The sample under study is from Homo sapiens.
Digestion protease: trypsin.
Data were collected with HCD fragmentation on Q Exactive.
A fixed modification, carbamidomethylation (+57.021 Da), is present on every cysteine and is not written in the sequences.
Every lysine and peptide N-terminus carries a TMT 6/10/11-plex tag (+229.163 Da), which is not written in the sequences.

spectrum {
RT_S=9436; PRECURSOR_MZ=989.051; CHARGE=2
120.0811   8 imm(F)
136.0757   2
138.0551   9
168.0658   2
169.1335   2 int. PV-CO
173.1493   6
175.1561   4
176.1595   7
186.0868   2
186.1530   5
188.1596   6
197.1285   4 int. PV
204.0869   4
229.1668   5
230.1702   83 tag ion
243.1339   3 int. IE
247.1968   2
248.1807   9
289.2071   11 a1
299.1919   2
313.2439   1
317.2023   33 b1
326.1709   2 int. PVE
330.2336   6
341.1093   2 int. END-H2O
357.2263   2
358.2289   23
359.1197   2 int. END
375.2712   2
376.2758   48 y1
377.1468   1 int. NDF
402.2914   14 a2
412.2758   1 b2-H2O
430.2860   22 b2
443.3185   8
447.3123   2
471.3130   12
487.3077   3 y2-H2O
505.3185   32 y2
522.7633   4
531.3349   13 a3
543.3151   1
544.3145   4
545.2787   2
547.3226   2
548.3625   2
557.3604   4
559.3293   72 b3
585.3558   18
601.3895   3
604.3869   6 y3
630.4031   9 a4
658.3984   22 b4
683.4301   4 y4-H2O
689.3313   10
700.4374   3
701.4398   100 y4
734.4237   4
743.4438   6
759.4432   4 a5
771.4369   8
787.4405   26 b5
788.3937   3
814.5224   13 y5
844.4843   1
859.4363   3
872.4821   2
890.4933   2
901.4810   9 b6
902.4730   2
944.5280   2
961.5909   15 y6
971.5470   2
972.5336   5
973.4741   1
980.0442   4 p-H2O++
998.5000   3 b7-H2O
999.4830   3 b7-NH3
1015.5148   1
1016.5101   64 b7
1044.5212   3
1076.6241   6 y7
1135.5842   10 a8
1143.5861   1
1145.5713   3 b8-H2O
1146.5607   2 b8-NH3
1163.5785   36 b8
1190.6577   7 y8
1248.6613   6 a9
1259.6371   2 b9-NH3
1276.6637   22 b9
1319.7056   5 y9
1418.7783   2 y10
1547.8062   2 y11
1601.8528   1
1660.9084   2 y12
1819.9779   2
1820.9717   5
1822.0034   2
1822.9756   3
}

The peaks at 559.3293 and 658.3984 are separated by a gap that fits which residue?
Gap of 99.0691 observed, consistent with residue mass 99.0684 for valine (V).

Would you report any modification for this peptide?
No, nothing to report.

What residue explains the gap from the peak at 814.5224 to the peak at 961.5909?
The separation is 147.0685, consistent with phenylalanine (F) at residue mass 147.0684.

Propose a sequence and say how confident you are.
SIEVENDFLPVEK
Certainty: 0.99
Alternative assignments: none found

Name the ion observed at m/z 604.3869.
The peak at m/z 604.3869 comes from y3, that is, the last 3 residues (VEK), charge 1+.